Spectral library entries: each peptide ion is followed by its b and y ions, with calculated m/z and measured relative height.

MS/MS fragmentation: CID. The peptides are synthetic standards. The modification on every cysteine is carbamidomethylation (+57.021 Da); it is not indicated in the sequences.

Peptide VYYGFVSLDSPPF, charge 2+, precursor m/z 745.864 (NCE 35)
- 263.139		80 [y2]
- 360.192		360 [y3]
- 426.202		30 [b3]
- 447.224		130 [y4]
- 483.224		20 [b4]
- 562.251		100 [y5]
- 630.292		150 [b5]
- 675.335		280 [y6]
- 729.361		910 [b6]
- 762.367		1000 [y7]
- 816.393		170 [b7]
- 861.435		170 [y8]
- 929.477		130 [b8]
- 1008.504		30 [y9]
- 1044.504		140 [b9]
- 1065.525		80 [y10]
- 1131.536		190 [b10]
- 1228.589		30 [y11]

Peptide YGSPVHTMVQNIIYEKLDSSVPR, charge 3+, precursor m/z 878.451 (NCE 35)
- 272.172		105 [y2]
- 273.156		53 [y5++]
- 371.240		132 [y3]
- 371.680		26 [b7++]
- 387.211		53 [y7++]
- 437.200		26 [b8++]
- 451.259		105 [y8++]
- 458.272		105 [y4]
- 486.734		105 [b9++]
- 504.245		105 [b5]
- 515.780		79 [y9++]
- 545.304		579 [y5]
- 550.763		79 [b10++]
- 597.312		211 [y10++]
- 607.785		184 [b11++]
- 641.304		237 [b6]
- 653.854		132 [y11++]
- 660.331		632 [y6]
- 664.327		289 [b12++]
- 710.396		26 [y12++]
- 720.869		211 [b13++]
- 742.352		211 [b7]
- 767.417		105 [y13++]
- 773.415		1000 [y7]
- 802.401		105 [b14++]
- 831.446		158 [y14++]
- 866.922		1000 [b15++]
- 901.510		342 [y8]
- 946.501		289 [y16++]
- 972.461		158 [b9]
- 987.511		289 [b17++]
- 997.025		579 [y17++]
- 1030.553		289 [y9]
- 1045.025		500 [b18++]
- 1065.554		632 [y18++]
- 1088.541		158 [b19++]
- 1100.519		211 [b10]
- 1115.089		237 [y19++]
- 1132.057		158 [b20++]
- 1163.615		395 [y20++]
- 1193.616		605 [y10]
- 1214.562		158 [b11]
- 1230.117		105 [b22++]
- 1235.642		79 [y22++]
- 1306.700		289 [y11]
- 1327.646		289 [b12]
- 1419.784		53 [y12]
- 1440.730		237 [b13]
- 1533.827		26 [y13]
- 1603.794		53 [b14]
- 1732.836		53 [b15]

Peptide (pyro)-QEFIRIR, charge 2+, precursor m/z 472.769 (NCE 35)
- 175.119		450 [y1]
- 241.082		40 [b2]
- 279.198		80 [y4++]
- 288.203		430 [y2]
- 352.732		1000 [y5++]
- 385.713		70 [b6++]
- 388.150		320 [b3]
- 417.253		40 [y6++]
- 444.304		320 [y3]
- 501.234		50 [b4]
- 557.388		20 [y4]
- 657.336		770 [b5]
- 770.420		440 [b6]

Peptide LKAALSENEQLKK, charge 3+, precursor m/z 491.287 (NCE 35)
- 147.113		60 [y1]
- 157.115		20 [b3++]
- 242.186		60 [b2]
- 249.176		20 [b5++]
- 258.679		40 [y4++]
- 275.208		80 [y2]
- 292.692		80 [b6++]
- 313.223		20 [b3]
- 323.200		130 [y5++]
- 357.213		60 [b7++]
- 380.222		30 [y6++]
- 384.261		40 [b4]
- 388.292		140 [y3]
- 414.235		40 [b8++]
- 478.756		160 [b9++]
- 497.345		580 [b5]
- 516.350		150 [y4]
- 542.785		70 [b10++]
- 544.801		130 [y9++]
- 580.320		20 [y10++]
- 584.377		30 [b6]
- 599.327		50 [b11++]
- 615.838		400 [y11++]
- 645.393		280 [y5]
- 663.375		100 [b12++]
- 679.886		1000 [y12++]
- 713.419		20 [b7]
- 827.462		130 [b8]
- 956.505		40 [b9]
- 975.511		20 [y8]
- 1084.563		40 [b10]
- 1197.647		90 [b11]

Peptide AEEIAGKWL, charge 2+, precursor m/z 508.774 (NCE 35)
- 201.087		340 [b2]
- 287.671		32 [y5++]
- 318.181		638 [y2]
- 330.130		564 [b3]
- 344.213		53 [y6++]
- 350.187		11 [b7++]
- 408.734		149 [y7++]
- 443.214		925 [b4]
- 446.276		223 [y3]
- 473.256		309 [y8++]
- 503.298		649 [y4]
- 514.251		96 [b5]
- 571.272		21 [b6]
- 574.335		840 [y5]
- 687.419		404 [y6]
- 699.367		394 [b7]
- 816.461		489 [y7]
- 885.446		1000 [b8]
- 945.504		11 [y8]

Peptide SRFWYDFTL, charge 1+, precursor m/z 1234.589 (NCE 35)
- 577.288		10 [b4]
- 740.352		30 [b5]
- 855.378		1000 [b6]
- 1002.447		30 [b7]
- 1103.495		50 [b8]

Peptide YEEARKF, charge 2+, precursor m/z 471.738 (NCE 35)
- 166.086		40 [y1]
- 293.113		410 [b2]
- 294.181		80 [y2]
- 325.685		110 [y5++]
- 389.198		120 [b6++]
- 390.206		180 [y6++]
- 422.156		70 [b3]
- 450.282		110 [y3]
- 521.319		260 [y4]
- 649.294		70 [b5]
- 650.362		1000 [y5]
- 777.389		90 [b6]
- 779.405		130 [y6]

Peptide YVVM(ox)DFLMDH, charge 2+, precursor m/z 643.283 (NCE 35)
- 263.139		140 [b2]
- 271.104		20 [y2]
- 362.207		90 [b3]
- 402.144		100 [y3]
- 462.683		50 [y7++]
- 509.243		100 [b4]
- 512.217		1000 [y8++]
- 515.228		80 [y4]
- 561.752		50 [y9++]
- 624.270		120 [b5]
- 662.297		80 [y5]
- 771.338		40 [b6]
- 777.324		290 [y6]
- 884.422		90 [b7]
- 924.359		380 [y7]
- 1015.463		30 [b8]
- 1023.427		520 [y8]
- 1122.496		20 [y9]
- 1130.490		30 [b9]

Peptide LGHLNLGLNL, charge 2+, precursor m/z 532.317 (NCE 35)
- 246.145		210 [y2]
- 308.172		40 [b3]
- 359.229		50 [y3]
- 409.748		40 [b8++]
- 416.250		90 [y4]
- 421.256		60 [b4]
- 466.769		1000 [b9++]
- 475.775		60 [y9++]
- 643.377		60 [y6]
- 648.383		120 [b6]
- 705.404		110 [b7]
- 756.461		30 [y7]
- 818.488		500 [b8]
- 932.531		70 [b9]

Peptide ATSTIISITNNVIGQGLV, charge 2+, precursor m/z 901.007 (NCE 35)
- 288.192		29 [y3]
- 361.172		29 [b4]
- 416.250		59 [y4]
- 473.272		323 [y5]
- 474.256		235 [b5]
- 586.356		206 [y6]
- 587.340		206 [b6]
- 674.372		235 [b7]
- 685.424		147 [y7]
- 787.456		559 [b8]
- 799.467		265 [y8]
- 888.504		294 [b9]
- 913.510		59 [y9]
- 1014.558		1000 [y10]
- 1116.589		59 [b11]
- 1127.642		147 [y11]
- 1214.674		529 [y12]
- 1215.658		353 [b12]
- 1327.758		118 [y13]
- 1328.742		235 [b13]
- 1440.842		59 [y14]
- 1513.822		176 [b15]
- 1570.844		59 [b16]